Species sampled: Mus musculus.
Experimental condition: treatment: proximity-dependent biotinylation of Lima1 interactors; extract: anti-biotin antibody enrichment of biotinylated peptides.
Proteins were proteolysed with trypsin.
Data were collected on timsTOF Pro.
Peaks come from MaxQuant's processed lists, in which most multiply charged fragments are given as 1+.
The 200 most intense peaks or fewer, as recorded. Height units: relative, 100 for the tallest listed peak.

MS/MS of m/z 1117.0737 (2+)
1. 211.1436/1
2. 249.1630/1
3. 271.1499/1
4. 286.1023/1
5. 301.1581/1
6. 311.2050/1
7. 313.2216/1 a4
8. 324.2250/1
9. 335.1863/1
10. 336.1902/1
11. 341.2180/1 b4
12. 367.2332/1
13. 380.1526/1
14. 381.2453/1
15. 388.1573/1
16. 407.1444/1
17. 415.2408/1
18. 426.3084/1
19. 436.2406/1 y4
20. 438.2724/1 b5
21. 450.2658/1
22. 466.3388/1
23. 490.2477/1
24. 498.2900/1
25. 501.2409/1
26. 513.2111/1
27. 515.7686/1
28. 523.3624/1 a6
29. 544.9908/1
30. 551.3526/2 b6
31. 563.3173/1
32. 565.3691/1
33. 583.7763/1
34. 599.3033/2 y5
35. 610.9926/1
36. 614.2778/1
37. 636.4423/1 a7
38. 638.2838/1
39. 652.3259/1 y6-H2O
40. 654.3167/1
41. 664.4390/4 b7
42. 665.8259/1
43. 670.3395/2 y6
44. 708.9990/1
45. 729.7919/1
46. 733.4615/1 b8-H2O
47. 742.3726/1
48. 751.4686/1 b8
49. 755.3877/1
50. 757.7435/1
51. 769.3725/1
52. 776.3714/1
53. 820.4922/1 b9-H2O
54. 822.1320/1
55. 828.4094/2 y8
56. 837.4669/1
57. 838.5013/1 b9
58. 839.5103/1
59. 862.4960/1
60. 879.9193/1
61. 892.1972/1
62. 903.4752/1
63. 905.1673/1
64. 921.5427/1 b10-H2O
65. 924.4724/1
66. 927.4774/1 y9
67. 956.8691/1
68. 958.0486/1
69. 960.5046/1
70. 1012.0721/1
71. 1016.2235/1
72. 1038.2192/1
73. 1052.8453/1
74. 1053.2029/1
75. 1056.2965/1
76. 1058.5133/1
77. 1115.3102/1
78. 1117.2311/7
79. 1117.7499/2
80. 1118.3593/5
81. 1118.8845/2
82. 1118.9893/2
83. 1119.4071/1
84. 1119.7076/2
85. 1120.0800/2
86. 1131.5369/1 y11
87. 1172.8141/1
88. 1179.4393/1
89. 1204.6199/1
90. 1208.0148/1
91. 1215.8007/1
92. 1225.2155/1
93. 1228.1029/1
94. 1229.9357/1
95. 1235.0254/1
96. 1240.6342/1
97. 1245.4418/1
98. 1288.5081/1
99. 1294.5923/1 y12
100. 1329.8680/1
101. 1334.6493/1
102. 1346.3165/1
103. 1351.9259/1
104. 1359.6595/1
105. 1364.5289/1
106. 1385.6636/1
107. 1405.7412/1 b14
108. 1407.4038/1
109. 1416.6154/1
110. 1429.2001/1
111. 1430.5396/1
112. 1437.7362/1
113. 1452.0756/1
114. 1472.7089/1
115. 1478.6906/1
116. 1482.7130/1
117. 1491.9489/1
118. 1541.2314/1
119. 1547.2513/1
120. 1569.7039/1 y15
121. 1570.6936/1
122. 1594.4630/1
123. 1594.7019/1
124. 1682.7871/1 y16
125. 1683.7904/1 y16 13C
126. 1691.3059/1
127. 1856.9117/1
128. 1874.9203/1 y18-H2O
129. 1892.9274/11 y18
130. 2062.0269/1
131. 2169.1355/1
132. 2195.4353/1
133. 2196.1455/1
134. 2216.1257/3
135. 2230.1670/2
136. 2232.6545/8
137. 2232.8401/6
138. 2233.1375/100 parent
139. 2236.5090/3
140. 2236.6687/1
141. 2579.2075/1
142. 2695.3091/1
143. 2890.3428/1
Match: VAGLPLISSTYGM[+15.9949]VSAAYTSTK (prob. 0.90)
Modifications: oxidation on M13
Error: -0.9 ppm
Share of listed intensity explained: 62%
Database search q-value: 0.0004
Protein: Perilipin-3 (Plin3, Q9DBG5)
Taxon: Mus musculus
Observed mass: 2232.133 Da